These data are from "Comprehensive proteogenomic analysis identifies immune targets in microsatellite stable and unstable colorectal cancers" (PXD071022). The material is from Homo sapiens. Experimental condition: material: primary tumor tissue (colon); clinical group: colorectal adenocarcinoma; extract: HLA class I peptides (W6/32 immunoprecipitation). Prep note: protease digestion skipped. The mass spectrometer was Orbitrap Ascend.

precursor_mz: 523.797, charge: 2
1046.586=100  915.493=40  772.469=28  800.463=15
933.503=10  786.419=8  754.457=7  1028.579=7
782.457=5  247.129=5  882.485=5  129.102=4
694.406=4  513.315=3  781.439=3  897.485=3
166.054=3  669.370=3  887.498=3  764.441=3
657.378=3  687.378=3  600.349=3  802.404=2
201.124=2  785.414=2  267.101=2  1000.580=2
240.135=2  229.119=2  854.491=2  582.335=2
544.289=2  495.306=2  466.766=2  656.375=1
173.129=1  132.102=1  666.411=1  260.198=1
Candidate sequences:
- REKVSSIDL, 99%
Modifications: none
Formula: C44H79N13O16
Calculated mass: 1045.5768 Da
Intensity explained: 73%
Protein match: Zyxin (ZYX, Q15942)
Organism: Homo sapiens
Observed mass: 1045.579 Da
Peaks accounted for:
y1: 132.102
y2-H2O: 229.119
y2: 247.129
b4-H2O: 495.306
b4: 513.315
b5-H2O: 582.335
b5: 600.349
b6-H2O: 669.370
b6: 687.378
a7: 772.469
b7-H2O: 782.457
b7: 800.463
a8: 887.498
b8-H2O: 897.485
b8: 915.493
parent: 1046.586